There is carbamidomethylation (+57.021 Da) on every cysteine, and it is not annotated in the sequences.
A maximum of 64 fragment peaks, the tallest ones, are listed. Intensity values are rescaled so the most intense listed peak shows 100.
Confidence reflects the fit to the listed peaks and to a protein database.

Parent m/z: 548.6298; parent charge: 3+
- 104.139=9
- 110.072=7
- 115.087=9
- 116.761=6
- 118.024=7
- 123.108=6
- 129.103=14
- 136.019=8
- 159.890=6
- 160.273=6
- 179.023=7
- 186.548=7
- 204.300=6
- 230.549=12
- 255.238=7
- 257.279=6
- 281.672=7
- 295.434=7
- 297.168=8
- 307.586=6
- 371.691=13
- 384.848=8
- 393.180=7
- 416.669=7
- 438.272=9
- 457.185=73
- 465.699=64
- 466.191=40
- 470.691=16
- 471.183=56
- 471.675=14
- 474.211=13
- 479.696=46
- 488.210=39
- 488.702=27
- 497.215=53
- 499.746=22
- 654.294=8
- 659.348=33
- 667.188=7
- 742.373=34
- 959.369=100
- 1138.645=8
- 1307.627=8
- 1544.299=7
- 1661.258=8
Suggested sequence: KKQPPPPEPGPEQSK
Confidence: tentative, 60%
Explained peaks: {"742.373": "y7", "129.103": "b2^2", "474.211": "y4-17", "371.691": "y7^2", "281.672": "b5-17^2"}

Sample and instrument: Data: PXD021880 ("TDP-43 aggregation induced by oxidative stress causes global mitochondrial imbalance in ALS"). The sample was sourced from Mus musculus. The protein sample was treated with trypsin for digestion. The mass spectrometer used for acquisition was Q Exactive HF. Fragments with a clear isotope pattern were recalculated as singly charged ions.